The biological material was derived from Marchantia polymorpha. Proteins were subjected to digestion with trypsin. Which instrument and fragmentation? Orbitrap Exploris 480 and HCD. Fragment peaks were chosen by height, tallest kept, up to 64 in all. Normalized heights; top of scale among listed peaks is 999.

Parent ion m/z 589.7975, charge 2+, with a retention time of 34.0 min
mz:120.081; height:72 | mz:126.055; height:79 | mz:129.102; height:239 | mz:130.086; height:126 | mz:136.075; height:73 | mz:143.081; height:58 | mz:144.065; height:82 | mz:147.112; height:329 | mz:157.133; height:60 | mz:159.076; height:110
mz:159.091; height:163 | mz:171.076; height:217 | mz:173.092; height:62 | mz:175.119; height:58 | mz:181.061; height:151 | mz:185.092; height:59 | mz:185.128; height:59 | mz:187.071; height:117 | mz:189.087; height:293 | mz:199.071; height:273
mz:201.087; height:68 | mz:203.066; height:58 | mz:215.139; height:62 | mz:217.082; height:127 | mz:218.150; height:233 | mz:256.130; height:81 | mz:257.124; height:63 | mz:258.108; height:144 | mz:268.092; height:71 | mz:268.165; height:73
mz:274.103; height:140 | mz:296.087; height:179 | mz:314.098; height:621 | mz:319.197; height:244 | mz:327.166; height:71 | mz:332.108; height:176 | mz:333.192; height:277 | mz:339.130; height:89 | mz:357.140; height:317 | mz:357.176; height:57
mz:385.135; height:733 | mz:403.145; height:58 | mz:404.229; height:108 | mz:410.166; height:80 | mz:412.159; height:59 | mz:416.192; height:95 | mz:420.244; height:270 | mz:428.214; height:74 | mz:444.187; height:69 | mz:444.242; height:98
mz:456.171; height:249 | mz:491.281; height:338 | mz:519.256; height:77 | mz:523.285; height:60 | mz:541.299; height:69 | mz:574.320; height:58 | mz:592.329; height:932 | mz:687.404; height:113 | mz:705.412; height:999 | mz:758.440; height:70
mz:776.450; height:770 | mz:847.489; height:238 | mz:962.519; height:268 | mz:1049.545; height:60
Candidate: ESDAALTATTAK [near certain, 99%]
Modified residues: none | Elemental formula: C48H83N13O21 | Matched intensity: 74% | Bonds covered: 11 of 11 | Source protein: Uncharacterized protein (MARPO_0112s0050, A0A2R6WC40) | Neutral mass: 1177.580 Da | Order taken from the database: none
Assignments:
mz:120.081; height:72; id:none | mz:126.055; height:79; id:none | mz:129.102; height:239; id:y(1)-H2O | mz:130.086; height:126; id:y(1)-NH3 | mz:136.075; height:73; id:none | mz:143.081; height:58; id:int AA | mz:144.065; height:82; id:none | mz:147.112; height:329; id:y(1) | mz:157.133; height:60; id:int AL-CO | mz:159.076; height:110; id:int DA-CO
mz:159.091; height:163; id:none | mz:171.076; height:217; id:none | mz:173.092; height:62; id:int TA | mz:175.119; height:58; id:none | mz:181.061; height:151; id:none | mz:185.092; height:59; id:none | mz:185.128; height:59; id:int AL | mz:187.071; height:117; id:int DA | mz:189.087; height:293; id:a(2) | mz:199.071; height:273; id:b(2)-H2O
mz:201.087; height:68; id:none | mz:203.066; height:58; id:int SD | mz:215.139; height:62; id:int LT | mz:217.082; height:127; id:b(2) | mz:218.150; height:233; id:y(2) | mz:256.130; height:81; id:none | mz:257.124; height:63; id:none | mz:258.108; height:144; id:int DAA | mz:268.092; height:71; id:none | mz:268.165; height:73; id:none
mz:274.103; height:140; id:int SDA | mz:296.087; height:179; id:none | mz:314.098; height:621; id:b(3)-H2O | mz:319.197; height:244; id:y(3) | mz:327.166; height:71; id:none | mz:332.108; height:176; id:b(3) | mz:333.192; height:277; id:none | mz:339.130; height:89; id:none | mz:357.140; height:317; id:none | mz:357.176; height:57; id:none
mz:385.135; height:733; id:b(4)-H2O | mz:403.145; height:58; id:b(4) | mz:404.229; height:108; id:none | mz:410.166; height:80; id:none | mz:412.159; height:59; id:none | mz:416.192; height:95; id:none | mz:420.244; height:270; id:y(4) | mz:428.214; height:74; id:none | mz:444.187; height:69; id:none | mz:444.242; height:98; id:none
mz:456.171; height:249; id:b(5)-H2O | mz:491.281; height:338; id:y(5) | mz:519.256; height:77; id:none | mz:523.285; height:60; id:none | mz:541.299; height:69; id:none | mz:574.320; height:58; id:y(6)-H2O | mz:592.329; height:932; id:y(6) | mz:687.404; height:113; id:y(7)-H2O | mz:705.412; height:999; id:y(7) | mz:758.440; height:70; id:y(8)-H2O
mz:776.450; height:770; id:y(8) | mz:847.489; height:238; id:y(9) | mz:962.519; height:268; id:y(10) | mz:1049.545; height:60; id:y(11)